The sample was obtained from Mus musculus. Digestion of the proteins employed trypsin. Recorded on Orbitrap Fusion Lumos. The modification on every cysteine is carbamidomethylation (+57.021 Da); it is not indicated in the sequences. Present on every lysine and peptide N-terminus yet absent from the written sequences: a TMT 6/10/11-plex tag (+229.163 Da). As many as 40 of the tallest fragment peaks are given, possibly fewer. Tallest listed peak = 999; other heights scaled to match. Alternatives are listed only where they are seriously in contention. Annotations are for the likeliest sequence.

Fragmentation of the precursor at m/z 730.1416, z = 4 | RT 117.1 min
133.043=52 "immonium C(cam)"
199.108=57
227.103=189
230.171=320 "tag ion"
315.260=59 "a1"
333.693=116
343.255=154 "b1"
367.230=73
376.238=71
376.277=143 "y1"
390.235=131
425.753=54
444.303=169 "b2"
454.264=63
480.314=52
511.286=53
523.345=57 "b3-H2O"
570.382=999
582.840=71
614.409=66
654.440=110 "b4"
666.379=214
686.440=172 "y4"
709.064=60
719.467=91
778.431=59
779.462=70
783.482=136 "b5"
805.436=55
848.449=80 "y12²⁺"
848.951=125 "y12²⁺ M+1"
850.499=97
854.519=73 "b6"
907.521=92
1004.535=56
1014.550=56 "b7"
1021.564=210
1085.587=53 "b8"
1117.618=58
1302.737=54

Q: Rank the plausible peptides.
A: LTPLEACAHSFFDELRDPNVK
ID confidence: 99%
Not ruled out: none close

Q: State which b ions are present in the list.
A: b1, b2, b4, b5, b6, b7 and b8.

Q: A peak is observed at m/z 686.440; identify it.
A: The peak at m/z 686.440 comes from y4, that is, the last 4 residues (PNVK), charge 1+.

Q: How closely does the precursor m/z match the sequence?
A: Calc. m/z 730.1375, error +5.6 ppm.

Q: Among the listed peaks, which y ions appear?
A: y1, y4 and y12.